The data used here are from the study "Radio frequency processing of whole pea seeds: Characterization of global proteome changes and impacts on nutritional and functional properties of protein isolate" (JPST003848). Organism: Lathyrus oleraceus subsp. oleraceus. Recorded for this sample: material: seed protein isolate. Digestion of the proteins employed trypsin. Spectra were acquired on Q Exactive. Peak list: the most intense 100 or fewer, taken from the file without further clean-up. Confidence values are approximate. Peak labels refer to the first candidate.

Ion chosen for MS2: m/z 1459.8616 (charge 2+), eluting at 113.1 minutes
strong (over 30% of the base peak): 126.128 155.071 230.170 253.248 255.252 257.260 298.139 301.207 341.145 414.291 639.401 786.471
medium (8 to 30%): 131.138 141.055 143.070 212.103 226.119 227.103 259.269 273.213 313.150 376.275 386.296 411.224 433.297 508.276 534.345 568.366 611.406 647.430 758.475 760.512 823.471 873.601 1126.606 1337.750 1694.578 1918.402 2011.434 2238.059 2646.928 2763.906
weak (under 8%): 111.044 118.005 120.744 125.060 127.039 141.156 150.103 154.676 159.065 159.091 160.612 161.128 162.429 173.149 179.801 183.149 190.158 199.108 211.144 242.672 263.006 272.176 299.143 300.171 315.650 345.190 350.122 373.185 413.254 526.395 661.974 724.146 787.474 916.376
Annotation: y1 at 376.275, y2 at 433.297, y3 at 534.345, y4 at 647.430, y5 at 760.512, y6 at 873.601, b1 at 301.207, b2 at 414.291, b4 at 568.366, b5 at 639.401, b6 at 786.471, b10 at 1126.606, a1 at 273.213, a2 at 386.296, a5 at 611.406, a6 at 758.475, internal-PGG at 212.103, internal-PGA at 226.119, internal-PEA at 298.139, internal-PGGE at 341.145, internal-PGAF at 373.185, internal-LPEA at 411.224, internal-ILW at 413.254, internal-PLPEA at 508.276, W immonium at 159.091, cleaved tag at 230.170, reporter at 126.128, reporter at 131.138, internal-PEA iso1 at 299.143, b6 iso1 at 787.474
Peptide: [TMT6plex]-ALPGAFPGGEPLPEAILWLLLTGK[TMT6plex]
Estimated probability: 99%
Error: -0.0 ppm; Bond coverage: 12 of 23; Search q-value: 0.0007; Order not shown by the fragments: P3-G4, P7-E10, P11-W18